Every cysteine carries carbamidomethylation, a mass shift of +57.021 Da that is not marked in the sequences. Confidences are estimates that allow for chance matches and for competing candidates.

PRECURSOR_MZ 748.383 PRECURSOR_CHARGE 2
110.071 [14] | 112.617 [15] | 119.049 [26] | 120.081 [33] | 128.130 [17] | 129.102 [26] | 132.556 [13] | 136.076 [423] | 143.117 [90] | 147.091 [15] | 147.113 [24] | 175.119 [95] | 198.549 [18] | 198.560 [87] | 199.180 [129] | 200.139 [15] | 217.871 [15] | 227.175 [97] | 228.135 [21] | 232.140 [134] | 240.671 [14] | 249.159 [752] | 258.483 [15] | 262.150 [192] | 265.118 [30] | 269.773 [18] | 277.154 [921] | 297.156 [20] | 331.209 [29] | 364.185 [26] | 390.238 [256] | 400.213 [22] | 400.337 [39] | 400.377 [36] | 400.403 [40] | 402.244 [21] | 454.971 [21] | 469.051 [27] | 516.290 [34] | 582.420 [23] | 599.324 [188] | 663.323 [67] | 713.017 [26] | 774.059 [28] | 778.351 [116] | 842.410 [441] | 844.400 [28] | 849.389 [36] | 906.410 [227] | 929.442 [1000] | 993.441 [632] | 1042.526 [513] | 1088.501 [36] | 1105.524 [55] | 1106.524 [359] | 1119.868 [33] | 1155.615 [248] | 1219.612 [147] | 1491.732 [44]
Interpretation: YLLLSGADM(ox)NAVGR
ID confidence: very strong, 99%
Elemental formula: C64H106N18O21S
Matched intensity: 85%
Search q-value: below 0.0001
Neutral mass: 1494.751 Da
Labelled peaks: Y immonium (136.076), y1 (175.119), int LL-28 (199.180), int LL (227.175), int AVG (228.135), y2 (232.140), a2 (249.159), b2 (277.154), y3 (331.209), b3 (390.238), y4 (402.244), y5 (516.290), y6-64 (599.324), y6 (663.323), y7 (778.351), y9-64 (842.410), y8 (849.389), y9 (906.410), y10-64 (929.442), y10 (993.441), y11-64 (1042.526), y11 (1106.524), y12-64 (1155.615), y12 (1219.612)

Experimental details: Sample from Schistosoma mansoni. Experimental condition: material: esophageal fragment of adult worm; time: adult, 45 days after mouse infection. The protease here was trypsin. The measurements were made on Q Exactive HF.